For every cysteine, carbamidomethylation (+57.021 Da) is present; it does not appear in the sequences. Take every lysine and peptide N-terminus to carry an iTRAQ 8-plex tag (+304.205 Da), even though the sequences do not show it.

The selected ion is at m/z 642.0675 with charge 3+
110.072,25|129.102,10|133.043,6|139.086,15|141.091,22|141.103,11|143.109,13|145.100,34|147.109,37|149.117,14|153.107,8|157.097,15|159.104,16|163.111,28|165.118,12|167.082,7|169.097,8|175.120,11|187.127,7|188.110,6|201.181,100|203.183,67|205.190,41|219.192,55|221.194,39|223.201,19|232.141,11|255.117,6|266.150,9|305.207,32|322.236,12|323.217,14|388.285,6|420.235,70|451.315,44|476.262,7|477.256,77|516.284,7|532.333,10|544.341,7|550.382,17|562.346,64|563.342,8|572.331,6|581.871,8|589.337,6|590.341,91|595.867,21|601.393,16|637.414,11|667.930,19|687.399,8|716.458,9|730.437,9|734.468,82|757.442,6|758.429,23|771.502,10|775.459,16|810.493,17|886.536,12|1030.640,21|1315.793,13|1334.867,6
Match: DGLPAKPSVK, firm
Mods: only the fixed ones
Backbone bonds with an ion: 9 of 9
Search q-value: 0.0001
Protein match: Synaptopodin-2 (SYNPO2, A0A452FLZ7)
Protein positions: 983-992
Taxon: Capra hircus
Measured neutral mass: 1923.181 Da
Marked peaks:
110.072,25 (?)|129.102,10 (?)|133.043,6 (?)|139.086,15 (?)|141.091,22 (?)|141.103,11 (?)|143.109,13 (?)|145.100,34 (?)|147.109,37 (?)|149.117,14 (?)|153.107,8 (?)|157.097,15 (?)|159.104,16 (?)|163.111,28 (?)|165.118,12 (?)|167.082,7 (?)|169.097,8 (?)|175.120,11 (?)|187.127,7 (?)|188.110,6 (?)|201.181,100 (?)|203.183,67 (?)|205.190,41 (?)|219.192,55 (?)|221.194,39 (?)|223.201,19 (?)|232.141,11 (?)|255.117,6 (?)|266.150,9 (?)|305.207,32 (?)|322.236,12 (?)|323.217,14 (?)|388.285,6 (?)|420.235,70 (b1)|451.315,44 (y1)|476.262,7 (?)|477.256,77 (b2)|516.284,7 (?)|532.333,10 (?)|544.341,7 (?)|550.382,17 (y2)|562.346,64 (a3)|563.342,8 (?)|572.331,6 (b3-18)|581.871,8 (?)|589.337,6 (?)|590.341,91 (b3)|595.867,21 (b6^2)|601.393,16 (int(PAK))|637.414,11 (y3)|667.930,19 (y7^2)|687.399,8 (b4)|716.458,9 (y4-18)|730.437,9 (a5)|734.468,82 (y4)|757.442,6 (?)|758.429,23 (b5)|771.502,10 (?)|775.459,16 (?)|810.493,17 (?)|886.536,12 (?)|1030.640,21 (?)|1315.793,13 (?)|1334.867,6 (?)

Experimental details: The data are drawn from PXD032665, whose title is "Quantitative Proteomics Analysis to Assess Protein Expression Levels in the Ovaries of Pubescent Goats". Species: Capra hircus. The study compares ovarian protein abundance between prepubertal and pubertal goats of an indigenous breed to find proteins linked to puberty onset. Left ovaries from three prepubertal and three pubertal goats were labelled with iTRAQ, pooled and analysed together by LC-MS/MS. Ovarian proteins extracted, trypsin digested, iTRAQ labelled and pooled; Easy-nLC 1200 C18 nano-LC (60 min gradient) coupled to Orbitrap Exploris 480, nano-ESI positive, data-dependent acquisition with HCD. The proteins underwent trypsin digestion.